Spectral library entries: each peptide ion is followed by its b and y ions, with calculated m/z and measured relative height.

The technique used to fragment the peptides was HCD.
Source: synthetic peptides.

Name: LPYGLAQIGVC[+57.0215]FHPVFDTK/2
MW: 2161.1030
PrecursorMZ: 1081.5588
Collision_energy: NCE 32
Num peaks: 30
147.1128 4 y1
211.1441 20 b2
248.1605 22 y2
363.1874 11 y3
374.2074 6 b3
431.2289 50 b4
510.2558 23 y4
544.3130 15 b5
609.3243 5 y5
615.3501 21 b6
706.3770 100 y6
728.8739 3 b13^2+
743.4086 30 b7
843.4359 14 y7
856.4927 11 b8
900.4687 4 b16^2+
957.9822 7 b17^2+
976.4904 4 y17^2+
990.5043 5 y8
1012.5826 3 b10
1025.0167 17 y18^2+
1150.5350 25 y9
1249.6034 8 y10
1306.6249 67 y11
1419.7090 26 y12
1456.7406 16 b13
1547.7675 10 y13
1618.8046 18 y14
1788.9102 6 y16
1951.9735 9 y17

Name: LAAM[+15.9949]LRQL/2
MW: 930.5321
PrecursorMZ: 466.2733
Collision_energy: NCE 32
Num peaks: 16
132.1019 6 y1
185.1284 66 b2
256.1656 14 b3
260.1605 3 y2
338.6942 6 y5^2+
374.2127 8 y6^2+
400.7260 1 b7^2+
403.2010 4 b4
409.7313 3 y7^2+
416.2616 26 y3
529.3456 58 y4
672.3862 4 b6
676.3810 41 y5
747.4182 100 y6
800.4447 3 b7
818.4553 69 y7

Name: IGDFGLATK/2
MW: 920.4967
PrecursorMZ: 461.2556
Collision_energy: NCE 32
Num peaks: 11
147.1128 14 y1
171.1128 93 b2
248.1605 7 y2
286.1397 79 b3
319.1976 7 y3
433.2082 7 b4
489.3031 14 y5
490.2296 36 b5
636.3715 21 y6
751.3985 21 y7
808.4199 100 y8

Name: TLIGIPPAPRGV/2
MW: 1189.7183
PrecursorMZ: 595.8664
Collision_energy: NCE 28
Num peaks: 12
215.1390 10 b2
328.2231 3 b3
347.2057 20 y7^2+
385.2445 34 b4
428.2616 2 y4
498.3286 7 b5
595.3813 4 b6
596.3515 6 y6
693.4042 100 y7
806.4883 2 y8
863.5098 12 y9
976.5938 6 y10

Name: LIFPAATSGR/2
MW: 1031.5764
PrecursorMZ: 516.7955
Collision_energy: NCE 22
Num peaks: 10
227.1754 71 b2
330.1772 35 y7^2+
374.2438 17 b3
403.7114 100 y8^2+
420.2201 2 y4
491.2572 3 y5
562.2944 5 y6
659.3471 61 y7
806.4155 52 y8
919.4996 3 y9

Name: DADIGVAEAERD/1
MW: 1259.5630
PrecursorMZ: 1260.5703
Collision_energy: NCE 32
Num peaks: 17
290.1459 16 y2
302.0983 10 b3
415.1823 3 b4
419.1885 3 y3
472.2038 14 b5
490.2256 21 y4
571.2722 8 b6
619.2682 3 y5
642.3093 6 b7
690.3053 4 y6
771.3519 3 b8
789.3737 2 y7
846.3952 5 y8
959.4792 100 y9
1074.5062 4 y10
1127.5327 10 b11
1145.5433 68 y11

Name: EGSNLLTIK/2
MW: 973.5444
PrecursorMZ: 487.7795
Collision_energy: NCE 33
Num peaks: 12
147.1128 86 y1
187.0713 7 b2
260.1969 44 y2
274.1034 1 b3
361.2445 100 y3
388.1463 1 b4
474.3286 79 y4
501.2303 2 b5
587.4127 38 y5
701.4556 14 y6
788.4876 10 y7
845.5091 9 y8

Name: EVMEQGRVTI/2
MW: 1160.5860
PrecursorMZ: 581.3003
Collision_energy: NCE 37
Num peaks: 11
132.1019 11 y1
229.1183 48 b2
233.1496 17 y2
360.1588 3 b3
488.3191 5 y4
545.3406 67 y5
673.3992 92 y6
802.4418 89 y7
830.3825 10 b7
933.4822 100 y8
1032.5507 3 y9

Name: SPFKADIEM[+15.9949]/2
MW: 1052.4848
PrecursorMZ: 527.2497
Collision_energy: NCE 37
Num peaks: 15
166.0532 100 y1
185.0921 23 b2
295.0958 7 y2
323.6634 3 b6^2+
332.1605 11 b3
408.1799 2 y3
460.2554 7 b4
483.7337 4 y8^2+
531.2925 9 b5
594.2440 1 y5
646.3195 29 b6
722.3389 8 y6
759.4036 12 b7
869.4073 10 y7
888.4462 5 b8

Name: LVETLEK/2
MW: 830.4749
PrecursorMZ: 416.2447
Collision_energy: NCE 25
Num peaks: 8
147.1128 3 y1
213.1598 21 b2
276.1554 6 y2
359.7027 2 y6^2+
389.2395 4 y3
490.2871 10 y4
619.3297 100 y5
718.3981 37 y6